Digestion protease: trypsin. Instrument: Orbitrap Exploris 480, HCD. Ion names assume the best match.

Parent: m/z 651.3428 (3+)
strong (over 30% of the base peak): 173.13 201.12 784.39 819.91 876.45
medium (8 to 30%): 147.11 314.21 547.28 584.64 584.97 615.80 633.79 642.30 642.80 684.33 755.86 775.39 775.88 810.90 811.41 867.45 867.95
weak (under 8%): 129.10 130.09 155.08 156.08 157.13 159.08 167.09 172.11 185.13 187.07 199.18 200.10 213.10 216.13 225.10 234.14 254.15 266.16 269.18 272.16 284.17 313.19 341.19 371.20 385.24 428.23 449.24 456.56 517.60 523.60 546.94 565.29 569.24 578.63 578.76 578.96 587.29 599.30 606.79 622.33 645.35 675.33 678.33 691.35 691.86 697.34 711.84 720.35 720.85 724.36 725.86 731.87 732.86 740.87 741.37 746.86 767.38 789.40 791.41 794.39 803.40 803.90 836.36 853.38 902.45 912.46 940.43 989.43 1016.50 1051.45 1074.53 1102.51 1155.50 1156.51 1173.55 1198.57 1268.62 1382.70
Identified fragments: 147.11 [y1] | 284.17 [y2] | 371.20 [y3] | 565.29 [y4] | 615.80 [y10++] | 684.33 [y11++] | 740.87 [y12++] | 784.39 [y13++] | 819.91 [y14++] | 546.94 [y14+++] | 876.45 [y15++] | 584.64 [y15+++] | 622.33 [y16+++] | 201.12 [b2] | 314.21 [b3] | 385.24 [b4] | 791.41 [b14++] | 129.10 [y1-H2O] | 130.09 [y1-NH3] | 266.16 [y2-H2O] | 547.28 [y4-H2O] | 606.79 [y10-H2O++] | 675.33 [y11-H2O++] | 731.87 [y12-H2O++] | 775.39 [y13-H2O++] | 775.88 [y13-NH3++] | 810.90 [y14-H2O++] | 867.45 [y15-H2O++] | 173.13 [a2] | 157.13 [int. LA-CO] | 159.08 [int. AS] | 185.13 [int. LA] | 225.10 [int. SH] | 254.15 [int. LAS-H2O] | 272.16 [int. LAS] | 584.97 [y15+++ M+1] | 741.37 [y12++ M+1] | 811.41 [y14-H2O++ M+1] | 867.95 [y15-H2O++ M+1]
Sequences that fit:
1. SLLASLHTSRSAYH[Carbamidomethyl]SHK (0.70)